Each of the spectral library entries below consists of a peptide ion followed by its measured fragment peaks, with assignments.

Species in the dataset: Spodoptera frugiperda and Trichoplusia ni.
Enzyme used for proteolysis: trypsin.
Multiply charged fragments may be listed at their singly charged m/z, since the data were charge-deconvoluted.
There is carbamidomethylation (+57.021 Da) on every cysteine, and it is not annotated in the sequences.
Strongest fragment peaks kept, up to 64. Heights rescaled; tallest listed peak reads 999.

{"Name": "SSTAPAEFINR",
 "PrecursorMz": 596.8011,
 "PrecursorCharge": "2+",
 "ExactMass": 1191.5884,
 "ions": {"110.072": 124,"120.081": [112, "imm. F"],"127.087": 38,"129.066": 83,"129.102": 244,"130.086": 105,"136.076": 76,"141.102": [91, "int AP-CO"],"145.097": [37, "int TA-CO"],"147.076": [49, "a2"],"147.113": 135,"153.066": 31,"155.082": [59, "int TA-H2O"],"158.092": [35, "y1-NH3"],"161.092": [30, "int ST-CO"],"169.097": [112, "int AP"],"170.092": 89,"171.077": [54, "int ST-H2O"],"173.092": [32, "int TA"],"173.128": 31,"175.072": [54, "b2"],"175.119": [188, "y1"],"187.144": 420,"189.087": [54, "int ST"],"212.103": 28,"213.087": 40,"215.139": 68,"218.096": 33,"226.118": 32,"240.098": 277,"244.166": 28,"246.091": 32,"258.109": [380, "b3-H2O"],"258.144": 41,"261.156": 35,"276.118": [41, "b3"],"283.140": 32,"298.140": [72, "int PAE"],"301.188": 100,"305.161": 50,"311.135": 36,"329.146": [87, "b4-H2O"],"377.204": 28,"402.246": [34, "y3"],"414.272": 33,"426.141": 35,"445.209": [62, "int PAEF"],"447.223": 43,"549.316": [140, "y4"],"580.288": 27,"582.298": 26,"678.358": [133, "y5"],"735.408": 48,"749.393": [173, "y6"],"796.384": 37,"829.425": [47, "y7-NH3"],"846.447": [999, "y7"],"893.436": 92,"917.483": [107, "y8"],"978.490": 99,"1000.520": [28, "y9-H2O"],"1018.533": [43, "y9"],"1120.576": 44,"1334.676": 26}}
How sure: confident, 99%

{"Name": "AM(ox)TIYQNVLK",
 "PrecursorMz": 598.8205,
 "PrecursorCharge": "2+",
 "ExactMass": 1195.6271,
 "ions": {"110.072": 79,"120.081": 112,"127.087": 95,"129.066": 68,"129.102": [230, "y1-H2O"],"130.086": [153, "y1-NH3"],"136.076": [376, "imm. Y"],"138.055": 999,"143.118": 110,"147.113": [291, "y1"],"155.081": [128, "b2-CH4SO"],"157.134": 229,"169.134": 73,"171.113": 97,"173.092": 45,"175.119": 76,"180.102": 67,"183.113": 68,"185.128": 335,"186.087": 45,"187.144": 85,"197.128": 147,"201.087": 56,"201.123": 65,"202.053": 189,"211.108": 57,"214.118": 51,"215.139": 238,"219.080": [302, "b2"],"227.066": 59,"228.134": 50,"243.108": 60,"244.093": 102,"248.160": 50,"249.160": 92,"256.130": [82, "b3-CH4SO"],"260.197": [128, "y2"],"284.196": 59,"292.130": [174, "a3"],"302.116": [164, "b3-H2O"],"320.127": [111, "b3"],"335.191": 122,"339.166": 47,"342.177": [51, "int QNV"],"354.141": 55,"355.124": 45,"359.265": [47, "y3"],"387.206": 50,"406.172": [126, "int YQN"],"450.219": 84,"473.308": [108, "y4"],"477.247": 45,"505.242": [92, "int YQNV"],"555.324": 55,"565.245": 60,"601.373": 61,"712.312": 114,"764.430": [313, "y6"],"841.356": 96,"877.515": [92, "y7"],"912.393": 77,"913.395": 122,"978.562": [158, "y8"],"1011.461": 74}}
How sure: confident, 99%

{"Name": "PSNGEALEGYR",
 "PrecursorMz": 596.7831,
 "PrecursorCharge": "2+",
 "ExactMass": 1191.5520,
 "ions": {"110.072": 209,"112.087": [46, "imm. R-NH3"],"115.087": 48,"116.071": 58,"120.081": 124,"129.103": 369,"130.087": 112,"136.076": [172, "imm. Y"],"139.087": 65,"147.113": 157,"157.097": [490, "a2"],"157.108": [40, "y1-H2O"],"158.092": [88, "y1-NH3"],"167.082": [143, "b2-H2O"],"172.072": [45, "int NG"],"173.129": 71,"175.119": [436, "y1"],"183.113": 48,"185.092": [301, "b2"],"185.128": [43, "int AL"],"185.165": 260,"193.097": 50,"201.123": 150,"202.082": [52, "int SN"],"212.139": 39,"213.160": 54,"226.119": 40,"229.117": 42,"253.131": 38,"255.146": 42,"258.107": [66, "int GEA"],"272.172": 149,"281.125": [90, "b3-H2O"],"285.119": 38,"299.135": [62, "b3"],"309.192": 38,"333.188": 106,"352.198": 278,"358.208": 38,"369.225": 392,"378.179": [45, "y3-NH3"],"395.204": [394, "y3"],"440.176": 36,"482.309": 999,"524.247": [158, "y4"],"559.308": 61,"580.312": 44,"637.332": [204, "y5"],"708.368": [500, "y6"],"729.404": 41,"834.422": 39,"837.412": [132, "y7"],"894.432": [390, "y8"],"960.452": 37,"977.461": 48,"978.467": 272,"991.453": [149, "y9-NH3"],"1008.475": [534, "y9"],"1060.467": 55,"1077.498": [64, "y10-H2O"],"1078.485": [201, "y10-NH3"],"1095.507": [892, "y10"],"1106.481": 89,"1190.576": 48}}
How sure: confident, 99%